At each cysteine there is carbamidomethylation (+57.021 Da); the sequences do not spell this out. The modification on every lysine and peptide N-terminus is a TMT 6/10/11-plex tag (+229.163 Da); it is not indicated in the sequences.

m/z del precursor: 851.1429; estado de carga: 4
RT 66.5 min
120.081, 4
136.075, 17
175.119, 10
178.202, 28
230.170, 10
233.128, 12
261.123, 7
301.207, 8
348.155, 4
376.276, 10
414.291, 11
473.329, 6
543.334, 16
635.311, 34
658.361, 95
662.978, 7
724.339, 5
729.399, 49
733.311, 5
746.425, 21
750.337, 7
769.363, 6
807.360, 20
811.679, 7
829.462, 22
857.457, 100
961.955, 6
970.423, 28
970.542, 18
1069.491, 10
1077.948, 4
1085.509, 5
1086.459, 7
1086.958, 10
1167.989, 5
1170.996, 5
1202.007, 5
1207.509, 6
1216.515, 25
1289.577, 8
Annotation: 175.119 -> y1 +R, 635.311 -> y6, 750.337 -> y7 +D, 807.360 -> y8 +G, 970.423 -> y9 +Y, 1069.491 -> y10 +V, 1289.577 -> y12 +GY, 1086.459 -> y20++, 1167.989 -> y21++ +Y, 1216.515 -> y22++ +P, 301.207 -> b1 +A, 414.291 -> b2 +L, 543.334 -> b3 +E, 658.361 -> b4 +D, 729.399 -> b5 +A, 857.457 -> b6 +Q, 970.542 -> b7 +I, 733.311 -> y7-NH3, 1077.948 -> y20-NH3++, 1207.509 -> y22-H2O++, 829.462 -> a6, 233.128 -> PY-CO internal, 261.123 -> PY internal, 348.155 -> PYS internal, 136.075 -> imm(Y), 230.170 -> cleaved tag, 1086.958 -> y20++ isotope
Likeliest peptide: ALEDAQIPYSAVEQACVGYVYGDSTSGQR and a calcium ion in place of two protons (+37.947 Da), position not fixed by the fragments - probable, 90%
From protein: Sterol carrier protein 2 (Scp2, P32020)
Residues: 46-74

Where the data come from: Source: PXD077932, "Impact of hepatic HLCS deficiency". The specimen is from Mus musculus. Experimental condition: run type: fraction series; material: liver; genotype: Hlcs floxed; time: 24 h fasted; tmt mix: eGFP-injected control and iCre-injected Hlcs liver knockout; fraction: 15. For digestion, trypsin was used. Note that the data were acquired on Orbitrap Fusion Lumos with HCD fragmentation.